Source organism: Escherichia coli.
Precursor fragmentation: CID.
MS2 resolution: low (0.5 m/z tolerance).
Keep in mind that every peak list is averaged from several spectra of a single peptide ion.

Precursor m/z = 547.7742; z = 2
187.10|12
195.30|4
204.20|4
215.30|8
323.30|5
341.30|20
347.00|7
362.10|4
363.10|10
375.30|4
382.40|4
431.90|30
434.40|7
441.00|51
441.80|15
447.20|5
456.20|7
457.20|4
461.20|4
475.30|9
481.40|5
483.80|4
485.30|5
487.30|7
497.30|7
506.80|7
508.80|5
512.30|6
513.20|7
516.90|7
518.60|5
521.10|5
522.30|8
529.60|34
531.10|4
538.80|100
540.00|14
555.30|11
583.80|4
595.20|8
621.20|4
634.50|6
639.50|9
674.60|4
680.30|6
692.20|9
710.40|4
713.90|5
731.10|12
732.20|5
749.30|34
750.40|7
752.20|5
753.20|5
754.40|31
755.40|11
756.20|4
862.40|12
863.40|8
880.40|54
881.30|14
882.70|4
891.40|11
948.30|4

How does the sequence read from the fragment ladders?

From precursor m/z 547.7742 and charge 2+, the neutral mass comes to 1093.534 Da.

y series, C-terminal end first, starting from the mass of water plus a proton (19.018):
y2 204.20: +185.18 = tentatively A + N, or G + K/Q, order unknown
y3 341.30: +137.10 = H
y4 456.20: +114.90 = D
y5 555.30: +99.10 = V
y6 692.20: +136.90 = H
y7 749.30: +57.10 = G
y8 880.40: +131.10 = M
Between the last y ion and the whole peptide (MH+): 214.14 = tentatively D + V, or L/I + T, order unknown

b series, N-terminal end first, starting from the mass of a proton (1.007):
b2 215.30: +214.29 = tentatively D + V, or L/I + T, order unknown
b ion 639.50: +424.20 = a gap, not read here
b ion 754.40: +114.90 = D
b ion 891.40: +137.00 = H
b ion 948.30: +56.90 = G
Delta (MH+ - H2O - last b): 128.23 = K/Q

From these steps alone: [214.29]MGHVDHG(K/Q).

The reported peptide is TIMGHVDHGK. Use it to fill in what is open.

TI weighs 214.132, for the gap of 214.29.
Peptide mass: 1093.534 Da (calculated).

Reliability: 0.99
Annotated peaks:
187.10 a2 or y2-NH3
204.20 y2
215.30 b2
341.30 y3
431.90 y8-H2O^2+
441.00 y8^2+
456.20 y4
512.30 a5
522.30 b5-H2O
538.80 parent-H2O^2+
555.30 y5
639.50 b6
692.20 y6
749.30 y7
750.40 y7 isotope
754.40 b7
755.40 b7 isotope
862.40 y8-H2O
863.40 y8-H2O isotope
880.40 y8
881.30 y8 isotope
891.40 b8
948.30 b9